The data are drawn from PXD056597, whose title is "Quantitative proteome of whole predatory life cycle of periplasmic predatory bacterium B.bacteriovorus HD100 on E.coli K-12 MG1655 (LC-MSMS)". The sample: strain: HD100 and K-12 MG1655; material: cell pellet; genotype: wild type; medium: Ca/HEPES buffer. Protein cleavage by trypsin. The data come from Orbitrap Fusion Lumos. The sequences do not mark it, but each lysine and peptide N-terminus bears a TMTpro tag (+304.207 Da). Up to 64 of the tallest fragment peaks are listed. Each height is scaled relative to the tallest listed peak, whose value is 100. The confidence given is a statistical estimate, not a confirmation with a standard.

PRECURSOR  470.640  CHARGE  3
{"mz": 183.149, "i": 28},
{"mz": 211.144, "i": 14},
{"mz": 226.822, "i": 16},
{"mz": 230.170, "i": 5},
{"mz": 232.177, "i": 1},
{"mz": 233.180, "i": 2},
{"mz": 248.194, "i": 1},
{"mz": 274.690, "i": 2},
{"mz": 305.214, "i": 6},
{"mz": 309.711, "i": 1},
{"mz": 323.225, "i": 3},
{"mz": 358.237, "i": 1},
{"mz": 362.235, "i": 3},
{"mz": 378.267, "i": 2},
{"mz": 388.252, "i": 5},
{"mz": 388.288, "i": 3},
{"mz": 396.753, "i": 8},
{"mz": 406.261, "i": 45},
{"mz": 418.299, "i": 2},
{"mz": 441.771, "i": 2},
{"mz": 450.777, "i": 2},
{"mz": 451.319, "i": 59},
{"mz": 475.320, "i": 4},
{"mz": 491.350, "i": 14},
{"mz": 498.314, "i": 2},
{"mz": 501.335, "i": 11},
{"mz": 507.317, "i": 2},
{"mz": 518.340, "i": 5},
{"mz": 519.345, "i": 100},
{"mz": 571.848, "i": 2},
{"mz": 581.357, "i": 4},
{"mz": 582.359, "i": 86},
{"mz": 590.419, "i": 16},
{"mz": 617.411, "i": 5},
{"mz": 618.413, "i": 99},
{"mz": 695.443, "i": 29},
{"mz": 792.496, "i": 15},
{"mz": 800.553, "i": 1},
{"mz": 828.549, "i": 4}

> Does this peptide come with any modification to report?
None.

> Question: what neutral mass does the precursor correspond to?
It is 1408.898 Da, since (m/z − 1.00728) × 3 gives that value.

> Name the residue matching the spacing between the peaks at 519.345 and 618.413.
Here the gap is 99.068, a match for valine (V) with its residue mass of 99.068.

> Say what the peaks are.
183.149 int. PL-28, 211.144 int. PL, 305.214 intact tag, 378.267 a1, 396.753 y4^2, 406.261 b1, 451.319 y1, 491.350 a2, 501.335 b2-18, 519.345 b2, 582.359 y2, 590.419 a3, 618.413 b3, 695.443 y3, 792.496 y4, 800.553 a5, 828.549 b5

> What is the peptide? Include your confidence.
TLVPLMK
Posterior probability: 99%

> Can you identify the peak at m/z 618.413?
The ion at m/z 618.413 is b3, corresponding to the first 3 residues (TLV), charge 1+.

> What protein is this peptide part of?
Glutamate--tRNA ligase (gltX, Q6MKR6), residues 469 to 475.

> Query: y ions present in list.
y1, y2, y3 and y4.

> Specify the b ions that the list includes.
b1, b2, b3 and b5.